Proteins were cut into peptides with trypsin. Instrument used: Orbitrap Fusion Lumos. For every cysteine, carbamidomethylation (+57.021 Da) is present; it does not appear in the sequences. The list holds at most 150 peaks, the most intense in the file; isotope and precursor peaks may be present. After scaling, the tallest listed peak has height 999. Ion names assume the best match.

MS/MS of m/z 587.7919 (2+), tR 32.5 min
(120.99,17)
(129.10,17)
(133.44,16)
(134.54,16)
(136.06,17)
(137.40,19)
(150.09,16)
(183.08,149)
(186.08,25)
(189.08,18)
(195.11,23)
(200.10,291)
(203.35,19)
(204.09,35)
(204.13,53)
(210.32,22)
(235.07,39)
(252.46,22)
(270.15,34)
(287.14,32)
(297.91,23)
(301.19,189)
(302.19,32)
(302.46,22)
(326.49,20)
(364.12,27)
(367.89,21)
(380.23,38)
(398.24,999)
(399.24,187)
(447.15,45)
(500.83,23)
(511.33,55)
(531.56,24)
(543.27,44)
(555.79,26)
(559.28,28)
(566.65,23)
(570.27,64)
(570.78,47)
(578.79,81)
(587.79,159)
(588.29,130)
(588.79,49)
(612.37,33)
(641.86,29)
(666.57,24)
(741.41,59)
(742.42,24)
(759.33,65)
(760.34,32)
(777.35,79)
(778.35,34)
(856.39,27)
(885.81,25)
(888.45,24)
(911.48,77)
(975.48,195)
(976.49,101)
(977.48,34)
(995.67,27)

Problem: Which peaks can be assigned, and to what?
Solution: 129.10 [y1-18], 183.08 [b2-17], 195.11 [PP internal], 200.10 [b2], 204.13 [y2], 235.07 [SM[Oxidation] internal], 287.14 [b3], 301.19 [y3], 302.19 [y3 iso1], 364.12 [SM[Oxidation]E internal], 380.23 [y4-18], 398.24 [y4], 399.24 [y4 iso1], 511.33 [y5], 543.27 [y10-18^2], 555.79 [p-64^2], 578.79 [p-18^2], 587.79 [p^2], 588.29 [p^2 iso1], 588.79 [p^2 iso2], 612.37 [y6], 741.41 [y7], 742.42 [y7 iso1], 759.33 [b7-18], 760.34 [b7-18 iso1], 777.35 [b7], 778.35 [b7 iso1], 856.39 [b8-18], 888.45 [y8], 911.48 [y9-64], 975.48 [y9], 976.49 [y9 iso1], 977.48 [y9 iso2]

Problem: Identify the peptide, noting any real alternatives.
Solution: AQSM[Oxidation]ETLPPGK (prob. 0.99)

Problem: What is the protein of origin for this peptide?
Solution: Polypeptide N-acetylgalactosaminyltransferase 2 (GALNT2, Q10471), residues 65 to 75.

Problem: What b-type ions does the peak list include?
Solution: b2, b3 and b7.

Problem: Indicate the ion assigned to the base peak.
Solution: m/z 398.24 corresponds to y4, i.e. the last 4 residues (PPGK), charge 1+.